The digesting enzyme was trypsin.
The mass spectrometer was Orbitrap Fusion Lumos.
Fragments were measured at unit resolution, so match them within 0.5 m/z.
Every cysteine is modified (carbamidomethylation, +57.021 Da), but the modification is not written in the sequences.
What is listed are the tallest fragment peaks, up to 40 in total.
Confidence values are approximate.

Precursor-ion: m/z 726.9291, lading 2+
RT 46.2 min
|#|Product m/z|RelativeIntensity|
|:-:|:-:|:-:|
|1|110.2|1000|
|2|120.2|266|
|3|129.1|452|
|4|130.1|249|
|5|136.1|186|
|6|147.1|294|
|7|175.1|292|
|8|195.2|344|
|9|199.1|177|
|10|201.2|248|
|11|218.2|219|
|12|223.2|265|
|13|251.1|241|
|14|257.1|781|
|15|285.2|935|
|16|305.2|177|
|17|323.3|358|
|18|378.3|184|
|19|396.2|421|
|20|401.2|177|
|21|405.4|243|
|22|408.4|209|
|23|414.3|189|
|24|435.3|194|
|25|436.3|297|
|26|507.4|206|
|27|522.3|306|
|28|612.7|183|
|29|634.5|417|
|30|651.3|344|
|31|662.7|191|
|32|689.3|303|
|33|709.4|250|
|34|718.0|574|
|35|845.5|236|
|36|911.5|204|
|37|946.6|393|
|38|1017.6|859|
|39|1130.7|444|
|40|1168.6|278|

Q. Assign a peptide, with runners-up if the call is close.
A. KGHIATTETLLIR
Match confidence: very high, 99%

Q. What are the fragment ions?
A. imm H at 110.2, y1 at 175.1, b3-H2O at 305.2, b3 at 323.3, y3 at 401.2, a4 at 408.4, y7-H2O^2+ at 414.3, b4 at 436.3, b5 at 507.4, y11^2+ at 634.5, b7 at 709.4, precursor-H2O^2+ at 718.0, y7 at 845.5, y8 at 946.6, y9 at 1017.6, y10 at 1130.7

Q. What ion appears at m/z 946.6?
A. Ion: y8. m/z: 946.6. Corresponds to the last 8 residues (TTETLLIR), charge 1+.

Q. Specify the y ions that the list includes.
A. y1, y3, y7, y8, y9, y10 and y11.

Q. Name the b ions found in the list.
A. b3, b4, b5 and b7.

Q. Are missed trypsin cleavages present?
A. 1, located after K1.